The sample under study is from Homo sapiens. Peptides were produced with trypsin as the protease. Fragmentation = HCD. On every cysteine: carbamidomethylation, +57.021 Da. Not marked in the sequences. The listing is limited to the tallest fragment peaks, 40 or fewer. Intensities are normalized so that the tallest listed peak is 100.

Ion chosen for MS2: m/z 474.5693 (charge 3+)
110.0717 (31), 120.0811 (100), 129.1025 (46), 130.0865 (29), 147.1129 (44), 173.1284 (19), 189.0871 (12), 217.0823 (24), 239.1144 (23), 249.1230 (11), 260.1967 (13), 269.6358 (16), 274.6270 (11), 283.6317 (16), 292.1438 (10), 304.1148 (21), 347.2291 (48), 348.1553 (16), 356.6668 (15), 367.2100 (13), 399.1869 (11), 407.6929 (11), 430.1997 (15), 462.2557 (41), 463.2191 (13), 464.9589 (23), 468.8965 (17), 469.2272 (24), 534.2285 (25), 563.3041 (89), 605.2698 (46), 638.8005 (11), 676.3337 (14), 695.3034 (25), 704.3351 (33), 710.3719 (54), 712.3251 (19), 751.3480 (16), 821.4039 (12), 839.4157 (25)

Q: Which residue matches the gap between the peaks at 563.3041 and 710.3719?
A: Gap of 147.0678 observed, consistent with residue mass 147.0684 for phenylalanine (F).

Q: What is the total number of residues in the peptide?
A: 12 amino acid residues.

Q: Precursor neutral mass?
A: Take the m/z, subtract 1.00728, multiply what remains by 3, and you get 1420.686 Da.

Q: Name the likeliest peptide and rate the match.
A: KTHSEEFTN[Deamidated]SLK
Confidence: 0.99

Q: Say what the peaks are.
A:
* 110.0717 = imm H
* 120.0811 = imm F
* 129.1025 = y1-18
* 130.0865 = y1-17
* 147.1129 = y1
* 189.0871 = int SE-28
* 217.0823 = int SE
* 239.1144 = int TH
* 249.1230 = int FT
* 260.1967 = y2
* 283.6317 = b5-17^2+
* 292.1438 = b5^2+
* 304.1148 = int TN[Deamidated]S
* 347.2291 = y3
* 348.1553 = b6-17^2+
* 356.6668 = b6^2+
* 367.2100 = b3
* 430.1997 = b7^2+
* 462.2557 = y4
* 468.8965 = parent-17^3+
* 469.2272 = parent-17^3+ isotope
* 563.3041 = y5
* 695.3034 = b6-17
* 710.3719 = y6
* 712.3251 = b6
* 821.4039 = y7-18
* 839.4157 = y7

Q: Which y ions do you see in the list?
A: y1, y2, y3, y4, y5, y6 and y7.

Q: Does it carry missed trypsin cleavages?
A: Uncut after K1; total 1.